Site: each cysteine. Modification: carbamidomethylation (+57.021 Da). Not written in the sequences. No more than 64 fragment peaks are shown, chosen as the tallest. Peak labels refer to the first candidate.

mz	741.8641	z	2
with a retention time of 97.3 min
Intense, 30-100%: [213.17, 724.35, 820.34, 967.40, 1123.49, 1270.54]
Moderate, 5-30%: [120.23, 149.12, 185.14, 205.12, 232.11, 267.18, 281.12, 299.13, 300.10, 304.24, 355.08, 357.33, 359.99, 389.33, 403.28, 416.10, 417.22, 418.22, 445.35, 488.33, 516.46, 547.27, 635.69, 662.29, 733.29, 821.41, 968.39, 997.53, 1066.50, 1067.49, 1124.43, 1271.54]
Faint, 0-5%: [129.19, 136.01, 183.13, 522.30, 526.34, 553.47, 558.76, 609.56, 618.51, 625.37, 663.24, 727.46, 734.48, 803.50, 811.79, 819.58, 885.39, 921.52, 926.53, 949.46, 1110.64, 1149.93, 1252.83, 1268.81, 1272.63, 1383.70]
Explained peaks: 185.14 a2 | 213.17 b2 | 232.11 y2 | 389.33 a4 | 417.22 b4 | 418.22 y4 | 488.33 a5 | 547.27 y5 | 635.69 y12++ | 662.29 y6 | 733.29 y7 | 734.48 y7 isotope | 803.50 b8-H2O | 820.34 y8 | 949.46 y9-H2O | 967.40 y9 | 968.39 y9 isotope | 1066.50 y10 | 1067.49 y10 isotope | 1123.49 y11 | 1124.43 y11 isotope | 1270.54 y12 | 1271.54 y12 isotope | 1383.70 y13
Peptide call: VLFGVFSADEADGR [99%]
Theoretical neutral mass: 1481.7151 Da
Precursor error: -1.0 ppm
Matched intensity: 66%
Backbone bonds with an ion: 11 of 13
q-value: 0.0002
Observed mass: 1481.714 Da

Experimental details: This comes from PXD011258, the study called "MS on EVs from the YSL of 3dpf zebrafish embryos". Sample source (organism): Danio rerio. Sample conditions: material: extracellular vesicles. The digesting enzyme was trypsin. Instrument: LTQ Orbitrap (fragmentation by HCD). MS2 resolution: low (0.5 m/z tolerance).